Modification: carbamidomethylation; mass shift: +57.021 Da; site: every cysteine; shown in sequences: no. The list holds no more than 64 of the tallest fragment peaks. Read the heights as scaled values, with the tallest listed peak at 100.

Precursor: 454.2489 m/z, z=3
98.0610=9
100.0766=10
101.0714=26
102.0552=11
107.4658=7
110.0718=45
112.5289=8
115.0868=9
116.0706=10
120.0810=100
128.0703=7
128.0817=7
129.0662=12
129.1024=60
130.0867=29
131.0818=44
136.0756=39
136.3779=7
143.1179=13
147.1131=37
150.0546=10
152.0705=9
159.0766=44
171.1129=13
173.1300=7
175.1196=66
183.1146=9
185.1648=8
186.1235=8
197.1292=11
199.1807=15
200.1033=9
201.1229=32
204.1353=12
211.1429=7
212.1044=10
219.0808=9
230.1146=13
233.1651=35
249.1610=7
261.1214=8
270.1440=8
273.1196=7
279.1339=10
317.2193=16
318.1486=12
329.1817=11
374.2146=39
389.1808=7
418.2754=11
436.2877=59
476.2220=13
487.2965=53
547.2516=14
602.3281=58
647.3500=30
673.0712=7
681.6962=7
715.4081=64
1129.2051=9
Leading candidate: SAAVM[Oxidation]AVLDLAQR
Est. probability: 99%
Other contenders: none close
Molecular formula: C57H101N17O19S
Precursor error: +5.0 ppm
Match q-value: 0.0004
Source protein: NADH dehydrogenase [ubiquinone] flavoprotein 2, mitochondrial (NDUFV2, B5G0Q5)
Taxon: Taeniopygia guttata
Neutral mass: 1359.725 Da
Order not shown by the fragments: S1-A2, A11-Q12
Assigned peaks:
98.0610=9 (n/a)
100.0766=10 (n/a)
101.0714=26 (Imm-Q)
102.0552=11 (n/a)
107.4658=7 (n/a)
110.0718=45 (n/a)
112.5289=8 (n/a)
115.0868=9 (n/a)
116.0706=10 (n/a)
120.0810=100 (n/a)
128.0703=7 (n/a)
128.0817=7 (n/a)
129.0662=12 (n/a)
129.1024=60 (n/a)
130.0867=29 (n/a)
131.0818=44 (a2)
136.0756=39 (n/a)
136.3779=7 (n/a)
143.1179=13 (n/a)
147.1131=37 (n/a)
150.0546=10 (n/a)
152.0705=9 (n/a)
159.0766=44 (b2)
171.1129=13 (n/a)
173.1300=7 (n/a)
175.1196=66 (y1)
183.1146=9 (n/a)
185.1648=8 (n/a)
186.1235=8 (n/a)
197.1292=11 (n/a)
199.1807=15 (n/a)
200.1033=9 (n/a)
201.1229=32 (n/a)
204.1353=12 (n/a)
211.1429=7 (n/a)
212.1044=10 (b3-18)
219.0808=9 (n/a)
230.1146=13 (b3)
233.1651=35 (n/a)
249.1610=7 (n/a)
261.1214=8 (n/a)
270.1440=8 (n/a)
273.1196=7 (n/a)
279.1339=10 (n/a)
317.2193=16 (n/a)
318.1486=12 (int(AVM[Oxidation]))
329.1817=11 (b4)
374.2146=39 (y3)
389.1808=7 (n/a)
418.2754=11 (n/a)
436.2877=59 (n/a)
476.2220=13 (b5)
487.2965=53 (y4)
547.2516=14 (b6)
602.3281=58 (y5)
647.3500=30 (n/a)
673.0712=7 (n/a)
681.6962=7 (n/a)
715.4081=64 (y6)
1129.2051=9 (n/a)

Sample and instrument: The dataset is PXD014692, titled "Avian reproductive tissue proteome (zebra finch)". The sample is from Taeniopygia guttata. Experimental condition: run type: fraction series; extract: RIPA buffer protein extract, SDS-PAGE in-gel tryptic digest. Enzyme: trypsin. Spectra were recorded on Q Exactive using HCD fragmentation.